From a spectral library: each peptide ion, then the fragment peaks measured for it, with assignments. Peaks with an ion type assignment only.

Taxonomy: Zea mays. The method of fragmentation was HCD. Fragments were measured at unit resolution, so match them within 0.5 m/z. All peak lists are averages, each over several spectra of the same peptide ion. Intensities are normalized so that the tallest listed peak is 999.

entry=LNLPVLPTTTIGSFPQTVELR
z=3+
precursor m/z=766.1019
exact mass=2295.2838
Peak m/z | Rel. Int. | ion
:-: | :-: | :-:
175.1 | 145 | y1
211.2 | 117 | b2-NH3
288.2 | 143 | y2
509.4 | 80 | a5
520.4 | 75 | b5-NH3
537.4 | 111 | b5
617.5 | 146 | y5
633.5 | 77 | b6-NH3
727.5 | 24 | y6-H2O
745.5 | 91 | y6
842.6 | 999 | y7
843.6 | 560 | y7 M+1
949.7 | 40 | b9
1032.7 | 34 | b10-H2O
1050.7 | 37 | b10
1076.7 | 129 | y9
1077.7 | 103 | y9 M+1
1133.7 | 474 | y10
1134.7 | 371 | y10 M+1
1347.8 | 39 | y12
1647.0 | 47 | y15
1647.9 | 45 | y15 M+1
P(correct): 99%

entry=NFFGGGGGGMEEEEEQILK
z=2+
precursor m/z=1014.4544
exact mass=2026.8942
Peak m/z | Rel. Int. | ion
:-: | :-: | :-:
130.1 | 201 | y1-NH3
147.1 | 251 | y1
234.1 | 999 | a2
260.2 | 356 | y2
262.2 | 503 | b2
373.3 | 162 | y3
391.2 | 160 | b3-H2O
392.2 | 256 | b3-NH3
409.3 | 506 | b3
501.4 | 254 | y4
630.4 | 302 | y5
759.4 | 274 | y6
888.6 | 279 | y7
1017.7 | 327 | y8
1018.7 | 212 | y8 M+1
1146.7 | 681 | y9
1147.6 | 545 | y9 M+1
1334.7 | 202 | y11
1391.7 | 191 | y12
1392.8 | 155 | y12 M+1
1448.7 | 175 | y13
1449.7 | 152 | y13 M+1
1505.8 | 195 | y14
1506.7 | 208 | y14 M+1
1562.9 | 158 | y15
1563.9 | 189 | y15 M+1
1619.8 | 549 | y16
1620.9 | 415 | y16 M+1
1766.9 | 154 | y17
P(correct): 99%

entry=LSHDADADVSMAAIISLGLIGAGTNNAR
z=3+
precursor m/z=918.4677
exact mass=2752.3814
Peak m/z | Rel. Int. | ion
:-: | :-: | :-:
175.2 | 154 | y1
183.1 | 176 | b2-H2O
201.2 | 135 | b2
575.4 | 155 | y5
607.6 | 378 | b12++
632.4 | 396 | y6
642.8 | 311 | b13++
699.6 | 272 | b14++
703.5 | 342 | y7
760.5 | 999 | y8
761.5 | 512 | y8 M+1
825.4 | 155 | b8
873.6 | 435 | y9
874.6 | 309 | y9 M+1
924.5 | 171 | b9
986.7 | 144 | y10
1043.6 | 551 | y11
1185.7 | 154 | a12
1243.8 | 176 | y13
1284.6 | 225 | b13
P(correct): 99%